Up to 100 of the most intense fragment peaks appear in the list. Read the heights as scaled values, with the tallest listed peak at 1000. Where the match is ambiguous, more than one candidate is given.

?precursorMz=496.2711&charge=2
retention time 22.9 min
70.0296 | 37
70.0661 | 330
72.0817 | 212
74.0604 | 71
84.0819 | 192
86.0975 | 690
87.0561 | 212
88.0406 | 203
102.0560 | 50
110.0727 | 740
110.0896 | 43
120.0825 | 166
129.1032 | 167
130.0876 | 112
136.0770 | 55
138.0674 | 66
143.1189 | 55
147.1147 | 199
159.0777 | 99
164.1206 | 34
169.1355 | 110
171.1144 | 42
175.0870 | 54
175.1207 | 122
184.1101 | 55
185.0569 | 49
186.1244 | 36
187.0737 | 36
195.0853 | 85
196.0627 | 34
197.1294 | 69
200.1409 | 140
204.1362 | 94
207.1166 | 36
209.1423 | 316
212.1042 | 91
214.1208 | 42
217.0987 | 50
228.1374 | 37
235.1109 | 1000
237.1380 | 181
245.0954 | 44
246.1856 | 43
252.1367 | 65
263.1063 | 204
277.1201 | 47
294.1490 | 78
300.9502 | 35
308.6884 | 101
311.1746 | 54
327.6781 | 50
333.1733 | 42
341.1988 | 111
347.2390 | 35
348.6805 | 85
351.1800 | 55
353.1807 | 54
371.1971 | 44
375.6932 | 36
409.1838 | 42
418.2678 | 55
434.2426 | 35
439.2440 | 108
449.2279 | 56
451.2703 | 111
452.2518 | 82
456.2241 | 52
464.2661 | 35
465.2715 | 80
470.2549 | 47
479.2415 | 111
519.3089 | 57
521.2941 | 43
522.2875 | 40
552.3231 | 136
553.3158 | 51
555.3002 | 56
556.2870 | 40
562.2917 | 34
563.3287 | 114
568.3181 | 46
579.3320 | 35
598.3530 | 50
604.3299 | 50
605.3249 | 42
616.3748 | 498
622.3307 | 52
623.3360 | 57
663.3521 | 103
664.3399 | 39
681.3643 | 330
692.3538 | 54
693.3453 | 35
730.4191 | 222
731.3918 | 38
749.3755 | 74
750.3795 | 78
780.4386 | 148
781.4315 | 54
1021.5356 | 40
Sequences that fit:
- NPVETYIR, near certain
Molecular formula: C44H70N12O14 | Theoretical neutral mass: 990.5134 Da | Share of listed intensity explained: 27% | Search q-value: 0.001 | From protein: Quinone oxidoreductase (CRYZ, Q08257) | Residues: 48-55 | Measured neutral mass: 990.528 Da | Stretches of unproven order: Y6-I7
Peak assignments: 70.0661 [imm P], 72.0817 [imm V], 74.0604 [imm T], 86.0975 [imm L/I], 87.0561 [a1], 102.0560 [imm E], 136.0770 [imm Y], 175.1207 [y1], 184.1101 [a2], 212.1042 [b2], 294.1490 [b3-NH3], 311.1746 [b3], 434.2426 [y3-NH3], 439.2440 [y7²⁺], 451.2703 [y3], 552.3231 [y4], 663.3521 [y5-H2O], 664.3399 [y5-NH3], 681.3643 [y5], 780.4386 [y6]

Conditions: The sample originates from Homo sapiens. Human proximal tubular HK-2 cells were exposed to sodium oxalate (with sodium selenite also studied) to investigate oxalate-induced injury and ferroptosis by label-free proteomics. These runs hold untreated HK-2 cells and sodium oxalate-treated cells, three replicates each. The sample: strain: HK-2; material: cells; treatment: sodium oxalate. Digestion of the proteins employed trypsin. Mass spectrometer Q Exactive, fragmentation HCD.